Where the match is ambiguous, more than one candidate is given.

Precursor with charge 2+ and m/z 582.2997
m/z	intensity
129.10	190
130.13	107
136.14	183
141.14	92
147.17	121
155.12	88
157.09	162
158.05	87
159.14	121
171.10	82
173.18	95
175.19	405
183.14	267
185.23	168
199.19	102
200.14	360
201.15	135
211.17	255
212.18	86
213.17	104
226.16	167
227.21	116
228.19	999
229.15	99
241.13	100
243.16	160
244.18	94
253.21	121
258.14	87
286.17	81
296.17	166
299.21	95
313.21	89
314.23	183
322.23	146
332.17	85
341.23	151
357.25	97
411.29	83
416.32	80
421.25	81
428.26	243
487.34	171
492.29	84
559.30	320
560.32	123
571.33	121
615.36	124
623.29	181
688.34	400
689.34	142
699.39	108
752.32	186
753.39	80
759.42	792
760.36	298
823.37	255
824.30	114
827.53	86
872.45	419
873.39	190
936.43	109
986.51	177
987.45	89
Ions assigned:
175.19: y1
322.23: y2
421.25: y3
492.29: y4
623.29: y5
752.32: y6
823.37: y7
936.43: y8
228.19: b2
341.23: b3
157.09: y1-H2O
211.17: b2-NH3
200.14: a2
313.21: a3
753.39: y6 iso1
824.30: y7 iso1
First choice: INIAEMAVM[Oxidation]R
Match confidence: 0.95
Not ruled out: -
Modified residues: oxidation on M9 | Theoretical neutral mass: 1162.5839 Da | Precursor mass error: +0.9 ppm | Backbone bonds with an ion: 8 of 9 | Source protein: Contactin-associated protein 1 (Cntnap1, O54991) | Residues: 333-342 | Protein's organism: Mus musculus | Measured neutral mass: 1162.585 Da | Residues the ladder does not order: I1-N2

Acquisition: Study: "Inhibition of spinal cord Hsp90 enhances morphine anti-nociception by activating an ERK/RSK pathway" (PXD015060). The sample was prepared from Mus musculus. Conditions of this sample: material: spinal cord lysate; extract: SDS-PAGE gel slice, in-gel trypsin digest. Spectra from Orbitrap Fusion Lumos. Fragment masses are of low resolution, good to about 0.5 m/z.